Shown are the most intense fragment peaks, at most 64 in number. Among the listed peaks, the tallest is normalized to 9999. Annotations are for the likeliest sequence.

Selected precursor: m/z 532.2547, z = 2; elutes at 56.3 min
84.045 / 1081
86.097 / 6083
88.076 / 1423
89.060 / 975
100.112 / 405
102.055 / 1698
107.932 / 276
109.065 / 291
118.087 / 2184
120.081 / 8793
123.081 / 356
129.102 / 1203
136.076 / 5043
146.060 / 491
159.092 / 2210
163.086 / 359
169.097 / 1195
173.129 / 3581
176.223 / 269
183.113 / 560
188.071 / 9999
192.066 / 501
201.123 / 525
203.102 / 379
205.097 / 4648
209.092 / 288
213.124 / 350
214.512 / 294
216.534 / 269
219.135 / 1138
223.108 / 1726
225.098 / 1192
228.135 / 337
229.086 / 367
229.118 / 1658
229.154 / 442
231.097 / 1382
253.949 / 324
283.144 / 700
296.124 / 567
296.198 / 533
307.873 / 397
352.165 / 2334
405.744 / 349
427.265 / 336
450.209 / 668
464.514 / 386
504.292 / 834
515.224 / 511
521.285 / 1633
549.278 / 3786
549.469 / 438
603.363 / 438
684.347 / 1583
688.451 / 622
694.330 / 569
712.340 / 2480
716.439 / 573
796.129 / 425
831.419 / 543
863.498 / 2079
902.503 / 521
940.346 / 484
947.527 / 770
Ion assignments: 205.097 is y1; 352.165 is y2; 515.224 is y3; 225.098 is b2; 450.209 is b5; 549.278 is b6; 712.340 is b7; 694.330 is b7-18; 521.285 is a6; 684.347 is a7; 120.081 is imm. F; 136.076 is imm. Y; 159.092 is imm. W
ID: HSGPAVYFW
How sure: very strong
Lower-ranked matches: -
Theoretical neutral mass: 1062.4923 Da; Mass error: +2.4 ppm; Backbone bonds with an ion: 5 of 8; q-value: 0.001; Source protein: Sterol regulatory element-binding protein 1 (SREBF1, P36956); Protein positions: 575-583; Species: Homo sapiens; Neutral mass: 1062.495 Da; Residues whose order the peaks leave open: H1-S2, G3-A5

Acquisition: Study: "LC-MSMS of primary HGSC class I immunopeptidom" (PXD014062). Sampled organism(s): Homo sapiens. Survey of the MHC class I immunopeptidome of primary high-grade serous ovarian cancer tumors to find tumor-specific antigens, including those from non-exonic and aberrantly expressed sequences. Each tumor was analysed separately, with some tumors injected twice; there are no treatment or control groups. The sample: material: ovarian tumor tissue; clinical group: high-grade serous ovarian carcinoma; extract: MHC class I immunoprecipitated peptides (W6/32). No digest: the peptides were measured without adding a protease. Acquisition instrument: Q Exactive HF.